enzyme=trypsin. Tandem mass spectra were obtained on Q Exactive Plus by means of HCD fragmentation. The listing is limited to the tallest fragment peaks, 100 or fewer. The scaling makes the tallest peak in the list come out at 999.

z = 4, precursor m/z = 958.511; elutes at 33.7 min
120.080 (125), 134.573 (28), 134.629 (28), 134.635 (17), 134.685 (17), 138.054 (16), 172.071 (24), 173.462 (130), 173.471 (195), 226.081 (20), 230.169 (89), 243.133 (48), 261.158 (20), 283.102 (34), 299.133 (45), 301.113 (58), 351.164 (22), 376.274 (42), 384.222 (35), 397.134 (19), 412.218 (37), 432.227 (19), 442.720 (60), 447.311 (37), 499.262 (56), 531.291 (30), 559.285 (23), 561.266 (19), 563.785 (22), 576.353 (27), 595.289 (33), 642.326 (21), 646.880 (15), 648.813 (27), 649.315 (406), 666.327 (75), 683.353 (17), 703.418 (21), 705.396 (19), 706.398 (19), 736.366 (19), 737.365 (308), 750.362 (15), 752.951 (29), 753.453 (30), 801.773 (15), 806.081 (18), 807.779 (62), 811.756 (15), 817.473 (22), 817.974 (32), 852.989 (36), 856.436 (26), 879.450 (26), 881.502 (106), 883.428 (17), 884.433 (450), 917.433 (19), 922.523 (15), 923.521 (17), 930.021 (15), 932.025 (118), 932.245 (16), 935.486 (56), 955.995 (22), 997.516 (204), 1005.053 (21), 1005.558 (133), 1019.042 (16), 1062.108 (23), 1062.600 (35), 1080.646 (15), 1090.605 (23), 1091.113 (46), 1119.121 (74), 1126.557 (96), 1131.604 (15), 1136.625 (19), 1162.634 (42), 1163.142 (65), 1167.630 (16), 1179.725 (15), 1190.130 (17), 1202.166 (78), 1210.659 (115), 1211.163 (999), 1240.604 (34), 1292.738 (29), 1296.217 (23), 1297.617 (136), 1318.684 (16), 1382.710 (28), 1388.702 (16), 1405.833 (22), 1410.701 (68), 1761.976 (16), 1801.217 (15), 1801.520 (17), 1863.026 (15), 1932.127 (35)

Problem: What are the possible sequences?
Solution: [+229.1629]-SDYAAFIENGIPSGGLFTGAEVLK[+229.1629]TEEEAK[+229.1629] (99%)

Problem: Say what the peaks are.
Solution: 120.080 is F immonium, 172.071 is internal NG, 230.169 is whole tag, 243.133 is internal IE, 261.158 is internal FI, 283.102 is internal ENG-H2O, 299.133 is internal PSGG, 301.113 is internal ENG, 376.274 is y1, 412.218 is internal PSGGL, 432.227 is b2, 447.311 is y2, 559.285 is internal PSGGLF, 576.353 is y3, 595.289 is b3, 646.880 is y7^2, 666.327 is b4, 703.418 is y8^2, 705.396 is y4, 737.365 is b5, 752.951 is y9^2, 753.453 is y9^2 iso1, 807.779 is y19^3, 817.473 is y10^2, 817.974 is y10^2 iso1, 852.989 is y11^2, 856.436 is a6, 881.502 is y12^2, 884.433 is b6, 932.025 is y13^2, 935.486 is y6, 997.516 is b7, 1005.558 is y14^2, 1062.108 is y15^2, 1090.605 is y16^2, 1091.113 is y16^2 iso1, 1119.121 is y17^2, 1126.557 is b8, 1162.634 is y18^2, 1163.142 is y18^2 iso1, 1202.166 is y19-H2O^2, 1211.163 is y19^2, 1240.604 is b9, 1292.738 is y7, 1296.217 is y21^2, 1297.617 is b10, 1382.710 is a11, 1405.833 is y8, 1410.701 is b11, 1863.026 is y13

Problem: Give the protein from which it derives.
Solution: Peptide hydrolase (CTHT_0000910, G0RYX4, Chaetomium thermophilum), residues 388 to 417.

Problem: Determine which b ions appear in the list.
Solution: b2, b3, b4, b5, b6, b7, b8, b9, b10 and b11.

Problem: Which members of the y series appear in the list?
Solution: y1, y2, y3, y4, y6, y7, y8, y9, y10, y11, y12, y13, y14, y15, y16, y17, y18, y19 and y21.

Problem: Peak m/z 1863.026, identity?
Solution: m/z 1863.026: y13, the last 13 residues (TGAEVLKTEEEAK), charge 1+.